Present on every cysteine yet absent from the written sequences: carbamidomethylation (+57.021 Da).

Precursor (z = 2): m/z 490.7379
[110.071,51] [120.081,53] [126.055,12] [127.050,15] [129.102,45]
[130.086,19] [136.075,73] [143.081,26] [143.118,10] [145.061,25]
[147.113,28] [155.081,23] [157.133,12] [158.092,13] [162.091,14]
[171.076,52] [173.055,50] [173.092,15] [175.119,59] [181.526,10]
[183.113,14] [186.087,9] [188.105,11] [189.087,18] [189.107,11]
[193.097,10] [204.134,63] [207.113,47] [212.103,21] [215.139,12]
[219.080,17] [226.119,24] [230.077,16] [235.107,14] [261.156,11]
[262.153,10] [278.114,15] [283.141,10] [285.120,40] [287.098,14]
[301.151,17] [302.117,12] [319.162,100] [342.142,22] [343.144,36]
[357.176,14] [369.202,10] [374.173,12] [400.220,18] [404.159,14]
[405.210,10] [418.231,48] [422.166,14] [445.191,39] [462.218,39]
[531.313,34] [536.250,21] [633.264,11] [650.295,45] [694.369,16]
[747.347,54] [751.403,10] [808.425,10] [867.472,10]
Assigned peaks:
319.16 → y3
136.08 → immonium Y
204.13 → y2
173.06 → b2
418.23 → y4
129.10 → y1-H2O
531.31 → y5
147.11 → y1
145.06 → a2
130.09 → y1-NH3
400.22 → y4-H2O
301.15 → y3-H2O
694.37 → y6
230.08 → b3
278.11 → internal-GGY
287.10 → b4
751.40 → y7
808.43 → y8
Possible peptides:
1) DGGGYIVN[Deamidated]GK [99%]
Molecular formula: C42H65N11O16 | Calculated mass: 979.4611 Da | Explained intensity: 37% | Bonds covered: 8 of 9 | Protein's organism: Mus musculus | Measured neutral mass: 979.461 Da

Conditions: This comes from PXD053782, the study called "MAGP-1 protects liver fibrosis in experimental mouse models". The sample under study is from Mus musculus. Recorded for this sample: material: liver extracellular matrix scaffold; genotype: wild type (Mfap2+/+ littermate); treatment: carbon tetrachloride (CCl4) injection; time: 8 weeks of CCl4; extract: decellularized insoluble matrix, in-solution digest. The protease here was trypsin. Instrument: LTQ Orbitrap Elite (fragmentation by HCD).